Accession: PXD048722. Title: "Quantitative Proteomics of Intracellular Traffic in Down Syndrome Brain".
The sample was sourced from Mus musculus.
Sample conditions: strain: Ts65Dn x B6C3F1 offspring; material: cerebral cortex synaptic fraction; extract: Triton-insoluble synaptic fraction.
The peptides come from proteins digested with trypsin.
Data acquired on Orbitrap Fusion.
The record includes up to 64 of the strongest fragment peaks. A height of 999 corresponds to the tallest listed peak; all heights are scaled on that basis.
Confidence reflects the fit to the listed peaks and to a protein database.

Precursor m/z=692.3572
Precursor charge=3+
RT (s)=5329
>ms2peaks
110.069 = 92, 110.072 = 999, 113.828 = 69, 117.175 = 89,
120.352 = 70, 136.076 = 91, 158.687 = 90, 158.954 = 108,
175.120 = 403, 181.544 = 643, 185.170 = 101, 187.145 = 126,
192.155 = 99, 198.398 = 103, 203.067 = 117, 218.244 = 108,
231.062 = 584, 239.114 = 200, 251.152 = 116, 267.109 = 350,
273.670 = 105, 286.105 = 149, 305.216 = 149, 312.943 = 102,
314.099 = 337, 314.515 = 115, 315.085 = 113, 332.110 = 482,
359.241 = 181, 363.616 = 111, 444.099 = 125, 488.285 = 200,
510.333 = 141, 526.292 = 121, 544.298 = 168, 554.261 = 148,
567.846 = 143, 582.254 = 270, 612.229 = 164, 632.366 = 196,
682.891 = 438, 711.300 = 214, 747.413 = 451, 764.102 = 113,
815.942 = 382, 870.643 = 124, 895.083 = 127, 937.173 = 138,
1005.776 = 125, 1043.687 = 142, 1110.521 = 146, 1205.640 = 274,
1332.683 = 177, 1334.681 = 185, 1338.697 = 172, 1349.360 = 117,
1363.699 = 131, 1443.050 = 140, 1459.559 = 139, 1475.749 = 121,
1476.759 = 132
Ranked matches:
- DDTLHETEDVK[TMTpro]EAIR (prob. 0.99)
Molecular formula: C81[13C]7H144N22[15N]2O33 | Organism: Mus musculus | Neutral mass: 2074.050 Da
Fragment annotation: immonium H 110.072, y1 175.120, a2 203.067, b2 231.062, int(HE-28) 239.114, int(LH) 251.152, int(HE) 267.109, whole tag 305.216, b3-18 314.099, b3 332.110, y3 359.241, y4 488.285, y6^2+ 510.333, a5 554.261, y7^2+ 567.846, b5 582.254, y8^2+ 632.366, y9^2+ 682.891, b6 711.300, y10^2+ 747.413, y11^2+ 815.942